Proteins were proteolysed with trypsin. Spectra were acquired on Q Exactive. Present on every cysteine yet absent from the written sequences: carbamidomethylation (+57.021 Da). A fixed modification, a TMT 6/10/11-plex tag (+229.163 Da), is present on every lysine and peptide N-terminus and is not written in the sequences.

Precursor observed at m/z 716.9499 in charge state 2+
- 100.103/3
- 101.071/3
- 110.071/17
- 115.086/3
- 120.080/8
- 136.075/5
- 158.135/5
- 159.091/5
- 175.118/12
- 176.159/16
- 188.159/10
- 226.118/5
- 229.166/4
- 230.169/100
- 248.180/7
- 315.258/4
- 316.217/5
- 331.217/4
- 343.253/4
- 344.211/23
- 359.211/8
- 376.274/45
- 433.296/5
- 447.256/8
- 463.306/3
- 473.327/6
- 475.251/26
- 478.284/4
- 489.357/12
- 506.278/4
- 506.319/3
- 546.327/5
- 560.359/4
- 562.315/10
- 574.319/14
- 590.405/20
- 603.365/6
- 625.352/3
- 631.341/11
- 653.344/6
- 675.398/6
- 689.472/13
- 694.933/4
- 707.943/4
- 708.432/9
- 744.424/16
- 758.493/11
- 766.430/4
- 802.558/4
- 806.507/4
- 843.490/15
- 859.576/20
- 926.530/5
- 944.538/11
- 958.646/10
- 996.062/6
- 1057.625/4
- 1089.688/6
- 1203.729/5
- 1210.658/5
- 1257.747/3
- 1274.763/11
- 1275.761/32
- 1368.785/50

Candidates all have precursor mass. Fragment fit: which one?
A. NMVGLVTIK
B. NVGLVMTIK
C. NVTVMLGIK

Option A: NMVGLVTIK.

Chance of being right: 0.99
Fragment ions:
m/z 230.169: intact tag
m/z 316.217: a1
m/z 344.211: b1
m/z 376.274: y1
m/z 447.256: a2
m/z 475.251: b2
m/z 489.357: y2
m/z 546.327: a3
m/z 574.319: b3
m/z 590.405: y3
m/z 631.341: b4
m/z 689.472: y4
m/z 707.943: precursor-H2O^2
m/z 708.432: precursor-NH3^2
m/z 744.424: b5
m/z 802.558: y5
m/z 843.490: b6
m/z 859.576: y6
m/z 926.530: b7-H2O
m/z 944.538: b7
m/z 958.646: y7
m/z 1057.625: b8
m/z 1089.688: y8